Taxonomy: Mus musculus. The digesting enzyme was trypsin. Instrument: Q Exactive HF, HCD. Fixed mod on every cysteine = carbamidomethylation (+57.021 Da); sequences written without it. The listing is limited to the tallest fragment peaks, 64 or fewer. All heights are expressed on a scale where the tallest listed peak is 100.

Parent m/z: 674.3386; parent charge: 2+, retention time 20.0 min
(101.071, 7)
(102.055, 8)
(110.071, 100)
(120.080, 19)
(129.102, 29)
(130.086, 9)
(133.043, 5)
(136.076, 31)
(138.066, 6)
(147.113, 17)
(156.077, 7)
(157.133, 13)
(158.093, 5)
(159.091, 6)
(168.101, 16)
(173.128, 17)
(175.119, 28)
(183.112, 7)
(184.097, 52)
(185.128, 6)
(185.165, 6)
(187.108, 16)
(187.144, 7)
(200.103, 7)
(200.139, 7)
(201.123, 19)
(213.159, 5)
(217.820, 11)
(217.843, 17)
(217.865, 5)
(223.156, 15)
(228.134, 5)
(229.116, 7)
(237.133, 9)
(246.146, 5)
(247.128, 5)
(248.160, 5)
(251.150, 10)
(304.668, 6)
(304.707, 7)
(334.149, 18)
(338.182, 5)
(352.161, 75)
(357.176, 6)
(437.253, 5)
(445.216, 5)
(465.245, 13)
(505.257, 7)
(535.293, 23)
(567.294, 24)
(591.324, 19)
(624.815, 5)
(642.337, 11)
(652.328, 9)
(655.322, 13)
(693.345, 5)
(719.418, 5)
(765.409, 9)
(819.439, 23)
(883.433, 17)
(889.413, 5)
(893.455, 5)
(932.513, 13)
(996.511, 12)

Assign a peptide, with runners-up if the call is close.
DVHIK(succ)GIM(ox)YR
Conf.: 99%

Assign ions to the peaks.
110.071 immonium H | 136.076 immonium Y | 158.093 y1-NH3 | 175.119 y1 | 187.108 a2 | 223.156 internal HI-CO | 237.133 internal VH | 251.150 internal HI | 334.149 b3-H2O | 338.182 y2 | 352.161 b3 | 437.253 a4 | 465.245 b4 | 535.293 y8-CH4SO 2+ | 567.294 y8 2+ | 591.324 y5-CH4SO | 642.337 precursor-CH4SO 2+ | 655.322 y5 | 819.439 y6-CH4SO | 883.433 y6 | 932.513 y7-CH4SO | 996.511 y7

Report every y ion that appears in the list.
y1, y2, y5, y6, y7 and y8.

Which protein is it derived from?
5'-nucleotidase domain-containing protein 3 (Nt5dc3, Q3UHB1), residues 254 to 263 (other genes whose proteins hold it: 1).